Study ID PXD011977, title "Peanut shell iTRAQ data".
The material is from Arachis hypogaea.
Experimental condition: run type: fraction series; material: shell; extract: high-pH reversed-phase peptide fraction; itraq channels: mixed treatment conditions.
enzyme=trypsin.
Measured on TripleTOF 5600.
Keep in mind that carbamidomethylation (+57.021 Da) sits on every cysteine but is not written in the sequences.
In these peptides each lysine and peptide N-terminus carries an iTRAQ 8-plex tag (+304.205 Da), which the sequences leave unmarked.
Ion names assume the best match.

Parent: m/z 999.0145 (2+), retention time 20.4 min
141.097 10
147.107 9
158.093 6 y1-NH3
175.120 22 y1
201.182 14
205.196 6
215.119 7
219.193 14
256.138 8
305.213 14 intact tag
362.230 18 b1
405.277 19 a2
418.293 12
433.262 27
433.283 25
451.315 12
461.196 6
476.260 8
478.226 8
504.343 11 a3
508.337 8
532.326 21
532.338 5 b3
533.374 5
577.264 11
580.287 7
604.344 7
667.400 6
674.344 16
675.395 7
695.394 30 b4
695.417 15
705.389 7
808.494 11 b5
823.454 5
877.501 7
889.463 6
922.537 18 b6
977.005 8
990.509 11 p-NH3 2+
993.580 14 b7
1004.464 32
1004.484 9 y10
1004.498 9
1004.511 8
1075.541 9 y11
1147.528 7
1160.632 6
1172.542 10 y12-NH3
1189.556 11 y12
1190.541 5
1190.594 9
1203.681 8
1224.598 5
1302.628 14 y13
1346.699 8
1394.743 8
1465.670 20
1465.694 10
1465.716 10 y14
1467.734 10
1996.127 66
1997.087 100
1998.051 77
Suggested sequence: GAVYLNAPTGATVGMDR
ID confidence: probable
Modified residues: only the fixed ones
Chemical formula: C79[13C]7H141N24[15N]O27S
Error: -10.5 ppm
Bonds covered: 7 of 16
Neutral mass: 1996.014 Da